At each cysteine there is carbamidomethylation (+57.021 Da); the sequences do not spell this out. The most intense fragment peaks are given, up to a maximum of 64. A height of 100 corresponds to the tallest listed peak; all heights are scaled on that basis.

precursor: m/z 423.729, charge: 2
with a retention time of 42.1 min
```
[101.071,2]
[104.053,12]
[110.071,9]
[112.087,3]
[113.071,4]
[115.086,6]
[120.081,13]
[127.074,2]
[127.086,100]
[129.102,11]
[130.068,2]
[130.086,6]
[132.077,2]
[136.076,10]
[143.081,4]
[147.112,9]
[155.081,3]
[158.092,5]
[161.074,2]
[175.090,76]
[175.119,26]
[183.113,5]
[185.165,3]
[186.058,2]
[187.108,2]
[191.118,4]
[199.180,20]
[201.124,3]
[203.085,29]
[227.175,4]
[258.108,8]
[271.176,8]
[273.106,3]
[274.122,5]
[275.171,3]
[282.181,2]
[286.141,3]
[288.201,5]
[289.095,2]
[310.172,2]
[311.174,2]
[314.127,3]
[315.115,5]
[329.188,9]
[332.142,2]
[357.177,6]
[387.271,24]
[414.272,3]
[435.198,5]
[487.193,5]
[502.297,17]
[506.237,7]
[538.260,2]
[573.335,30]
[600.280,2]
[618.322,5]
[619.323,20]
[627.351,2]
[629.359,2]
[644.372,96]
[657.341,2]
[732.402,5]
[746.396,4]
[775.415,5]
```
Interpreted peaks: 104.053 [immonium M]; 112.087 [immonium R-NH3]; 115.086 [internal-AA-CO]; 143.081 [internal-AA]; 158.092 [y1-NH3]; 175.090 [a2]; 175.119 [y1]; 203.085 [b2]; 258.108 [internal-AAD]; 271.176 [y2-NH3]; 274.122 [b3]; 286.141 [internal-ADV]; 288.201 [y2]; 357.177 [internal-AADV]; 387.271 [y3]; 502.297 [y4]; 573.335 [y5]; 627.351 [y6-NH3]; 644.372 [y6]; 775.415 [y7]
Peptide call: AMAADVLR
P(correct): 0.99
Modified residues: none
Share of listed intensity explained: 54%
Bonds covered: 7 of 7
Protein match: Peptidase required for the maturation and secretion of the antibiotic peptide MccB17 (pmbA, Q1LK79)
Organism: Cupriavidus metallidurans
Precursor neutral mass: 845.443 Da

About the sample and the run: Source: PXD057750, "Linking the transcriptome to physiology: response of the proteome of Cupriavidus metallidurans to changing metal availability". Biological source: Cupriavidus metallidurans CH34. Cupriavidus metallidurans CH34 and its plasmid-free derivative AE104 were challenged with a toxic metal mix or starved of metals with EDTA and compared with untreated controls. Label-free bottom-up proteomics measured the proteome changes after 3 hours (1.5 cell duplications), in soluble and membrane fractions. Digest: trypsin. The spectra come from Orbitrap Exploris 480, and fragmentation was by HCD.